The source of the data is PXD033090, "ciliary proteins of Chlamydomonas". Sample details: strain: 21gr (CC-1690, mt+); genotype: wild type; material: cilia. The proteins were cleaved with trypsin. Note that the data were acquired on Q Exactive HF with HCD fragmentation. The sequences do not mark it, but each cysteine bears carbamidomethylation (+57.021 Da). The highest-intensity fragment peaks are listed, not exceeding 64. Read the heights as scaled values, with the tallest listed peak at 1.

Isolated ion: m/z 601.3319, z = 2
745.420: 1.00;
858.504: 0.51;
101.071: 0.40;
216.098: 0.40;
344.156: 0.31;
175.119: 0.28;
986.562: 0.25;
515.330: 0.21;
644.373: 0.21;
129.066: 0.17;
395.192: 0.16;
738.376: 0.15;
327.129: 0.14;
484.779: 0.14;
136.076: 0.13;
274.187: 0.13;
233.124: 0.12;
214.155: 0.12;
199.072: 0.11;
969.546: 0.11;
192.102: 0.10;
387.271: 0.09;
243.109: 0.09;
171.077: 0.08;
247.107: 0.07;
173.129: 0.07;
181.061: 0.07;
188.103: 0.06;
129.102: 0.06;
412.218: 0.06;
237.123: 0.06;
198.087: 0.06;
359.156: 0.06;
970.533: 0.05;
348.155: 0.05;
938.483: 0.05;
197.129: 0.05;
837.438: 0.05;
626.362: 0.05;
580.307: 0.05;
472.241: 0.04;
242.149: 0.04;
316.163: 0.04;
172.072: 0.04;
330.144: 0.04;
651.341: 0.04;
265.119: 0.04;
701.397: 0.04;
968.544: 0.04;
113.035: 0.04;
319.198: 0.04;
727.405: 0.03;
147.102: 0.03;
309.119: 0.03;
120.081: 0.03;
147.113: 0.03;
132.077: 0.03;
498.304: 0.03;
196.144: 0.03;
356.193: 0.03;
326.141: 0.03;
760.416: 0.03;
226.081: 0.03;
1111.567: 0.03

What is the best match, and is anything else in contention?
{"TNQITEQIVR": "99%"}

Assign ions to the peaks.
Imm-Q = 101.071, y1 = 175.119, a2 = 188.103, b2-H2O = 198.087, b2-NH3 = 199.072, internal QI-CO = 214.155, b2 = 216.098, internal QI = 242.149, internal NQ = 243.109, y2 = 274.187, a3 = 316.163, b3-NH3 = 327.129, b3 = 344.156, internal NQI = 356.193, internal TEQ = 359.156, y3 = 387.271, internal QITE = 472.241, y8-H2O++ = 484.779, y4-NH3 = 498.304, y4 = 515.330, y5-H2O = 626.362, y5 = 644.373, y6-H2O = 727.405, y6 = 745.420, y7 = 858.504, y8-H2O = 968.544, y8 = 986.562

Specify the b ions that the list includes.
b2 and b3.

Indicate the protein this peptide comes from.
Uncharacterized protein (CHLRE_12g498200v5, A8JGK2), residues 15 to 24.